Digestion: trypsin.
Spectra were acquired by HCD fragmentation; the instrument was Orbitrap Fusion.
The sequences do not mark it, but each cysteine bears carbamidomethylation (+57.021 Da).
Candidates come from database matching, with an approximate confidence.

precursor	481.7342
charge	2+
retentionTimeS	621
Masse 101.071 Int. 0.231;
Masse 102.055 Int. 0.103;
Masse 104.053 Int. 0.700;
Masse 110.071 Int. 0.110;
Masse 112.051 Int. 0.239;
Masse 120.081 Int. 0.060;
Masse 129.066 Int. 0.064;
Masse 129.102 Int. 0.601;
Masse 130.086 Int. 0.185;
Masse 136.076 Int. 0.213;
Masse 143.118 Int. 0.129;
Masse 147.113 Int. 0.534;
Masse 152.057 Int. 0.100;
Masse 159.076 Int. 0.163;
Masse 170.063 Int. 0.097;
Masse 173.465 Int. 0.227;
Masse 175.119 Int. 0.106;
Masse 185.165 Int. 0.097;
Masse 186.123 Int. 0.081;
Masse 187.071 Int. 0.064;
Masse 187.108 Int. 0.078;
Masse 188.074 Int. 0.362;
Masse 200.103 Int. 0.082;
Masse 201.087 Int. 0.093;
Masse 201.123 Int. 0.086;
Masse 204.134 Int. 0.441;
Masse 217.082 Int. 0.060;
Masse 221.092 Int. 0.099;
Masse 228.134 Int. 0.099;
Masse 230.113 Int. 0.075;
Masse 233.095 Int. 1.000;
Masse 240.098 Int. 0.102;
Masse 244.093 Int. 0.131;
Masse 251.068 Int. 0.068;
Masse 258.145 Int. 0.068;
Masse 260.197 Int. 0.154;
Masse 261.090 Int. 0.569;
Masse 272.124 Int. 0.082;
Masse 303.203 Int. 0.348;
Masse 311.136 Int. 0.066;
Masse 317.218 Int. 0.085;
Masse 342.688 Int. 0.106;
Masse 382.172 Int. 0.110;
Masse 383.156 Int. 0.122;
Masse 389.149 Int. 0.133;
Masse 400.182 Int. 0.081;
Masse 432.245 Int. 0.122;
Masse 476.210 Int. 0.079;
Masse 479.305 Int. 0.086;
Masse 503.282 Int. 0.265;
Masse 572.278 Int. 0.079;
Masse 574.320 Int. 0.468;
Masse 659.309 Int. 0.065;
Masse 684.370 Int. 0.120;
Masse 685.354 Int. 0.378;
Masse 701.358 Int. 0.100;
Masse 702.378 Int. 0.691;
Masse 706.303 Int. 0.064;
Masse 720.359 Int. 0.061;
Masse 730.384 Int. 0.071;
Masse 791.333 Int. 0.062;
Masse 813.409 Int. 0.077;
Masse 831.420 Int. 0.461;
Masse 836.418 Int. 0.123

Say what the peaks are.
y(1) at 147.11, y(2) at 204.13, y(3) at 303.20, y(4) at 432.25, y(5) at 503.28, y(6) at 574.32, y(7) at 702.38, y(8) at 831.42, b(2) at 261.09, b(3) at 389.15, y(1)-H2O at 129.10, y(1)-NH3 at 130.09, y(2)-H2O at 186.12, y(2)-NH3 at 187.11, y(7)-H2O at 684.37, y(7)-NH3 at 685.35, y(7)-H2O++ at 342.69, y(8)-H2O at 813.41, a(2) at 233.10, internal QA at 200.10, internal AE at 201.09, internal AAE at 272.12, internal EQAA at 400.18, imm. Q at 101.07, imm. E at 102.06, imm. M at 104.05

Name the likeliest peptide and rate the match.
1. MEQAAEVGK (almost certain)

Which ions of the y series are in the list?
y1, y2, y3, y4, y5, y6, y7 and y8.